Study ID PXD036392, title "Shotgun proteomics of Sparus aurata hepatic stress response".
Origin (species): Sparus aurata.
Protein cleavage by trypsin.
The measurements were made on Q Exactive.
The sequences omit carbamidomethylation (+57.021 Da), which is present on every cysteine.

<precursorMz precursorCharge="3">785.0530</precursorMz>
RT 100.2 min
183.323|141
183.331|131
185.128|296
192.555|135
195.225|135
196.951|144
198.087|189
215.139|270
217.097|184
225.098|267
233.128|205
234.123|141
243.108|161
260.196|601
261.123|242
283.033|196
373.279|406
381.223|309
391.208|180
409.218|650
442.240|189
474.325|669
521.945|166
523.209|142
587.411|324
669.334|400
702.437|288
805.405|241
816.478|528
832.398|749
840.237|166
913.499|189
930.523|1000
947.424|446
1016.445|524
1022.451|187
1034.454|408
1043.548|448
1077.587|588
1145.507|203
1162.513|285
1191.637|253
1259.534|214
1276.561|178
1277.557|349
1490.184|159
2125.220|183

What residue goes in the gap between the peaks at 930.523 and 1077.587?
The difference is 147.064, which corresponds to phenylalanine (F), residue mass 147.068.

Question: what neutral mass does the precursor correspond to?
The value is 2352.137 Da, the product of (m/z − 1.00728) and 3.

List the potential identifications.
AISHPYYN[Deamidated]SQNFNNDITLLK (near certain, 99%)

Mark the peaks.
930.523 = y8, 832.398 = b7, 474.325 = y4, 409.218 = b4, 260.196 = y2, 1077.587 = y9, 816.478 = y7, 1016.445 = b9-H2O, 947.424 = b8, 1034.454 = b9, 373.279 = y3, 669.334 = b6, 587.411 = y5, 381.223 = a4, 185.128 = b2, 702.437 = y6, 1162.513 = b10, 215.139 = internal-IT, 225.098 = internal-SH, 1191.637 = y10, 261.123 = internal-PY, 1259.534 = b11-NH3, 233.128 = internal-PY-CO, 913.499 = y8-NH3, 391.208 = b4-H2O, 1276.561 = b11, 243.108 = internal-QN

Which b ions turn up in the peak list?
b2, b4, b6, b7, b8, b9, b10 and b11.